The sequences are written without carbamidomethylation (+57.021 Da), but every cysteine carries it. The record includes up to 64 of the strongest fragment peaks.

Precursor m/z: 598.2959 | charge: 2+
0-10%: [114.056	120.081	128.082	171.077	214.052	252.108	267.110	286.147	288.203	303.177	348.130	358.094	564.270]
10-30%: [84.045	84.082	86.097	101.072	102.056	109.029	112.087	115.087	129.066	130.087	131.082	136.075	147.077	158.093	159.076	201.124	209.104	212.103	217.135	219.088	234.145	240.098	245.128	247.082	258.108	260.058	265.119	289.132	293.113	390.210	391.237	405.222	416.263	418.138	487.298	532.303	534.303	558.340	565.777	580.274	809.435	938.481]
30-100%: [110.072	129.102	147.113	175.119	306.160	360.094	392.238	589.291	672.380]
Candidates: {"EQEHNAALQR": "secure, 99%"}
Modified residues: none; Molecular formula: C48H78N18O18; Calculated mass: 1194.5741 Da; Explained intensity: 38%; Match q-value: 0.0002; Protein match: Bromo domain-containing protein (bet-2, Q20947); Protein positions: 1165-1174; Species: Caenorhabditis elegans; Order taken from the database: E1-Q2
Annotation:
84.045 → immonium E-H2O
86.097 → immonium L/I
101.072 → immonium Q
102.056 → a1
110.072 → immonium H
112.087 → immonium R-NH3
158.093 → y1-NH3
175.119 → y1
240.098 → b2-H2O
258.108 → b2
286.147 → y2-NH3
303.177 → y2
405.222 → y7²⁺
416.263 → y3
487.298 → y4
558.340 → y5
589.291 → precursor-H2O²⁺
672.380 → y6
809.435 → y7
938.481 → y8

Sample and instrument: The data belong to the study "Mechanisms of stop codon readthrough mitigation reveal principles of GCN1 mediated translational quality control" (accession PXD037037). Species listed for the study: Caenorhabditis elegans and Homo sapiens. The study examines how metazoan cells clear proteins made by stop codon readthrough into the 3′UTR, involving the BAG6 chaperone complex and the ribosome collision sensor GCN1. Proteomics covers affinity pull-downs (GFP-Trap interactome and mRNA pull-down of a YFP reporter) from C. elegans and samples from human HEK293 cells. Digestion protease: trypsin. These are HCD spectra acquired on Q Exactive HF.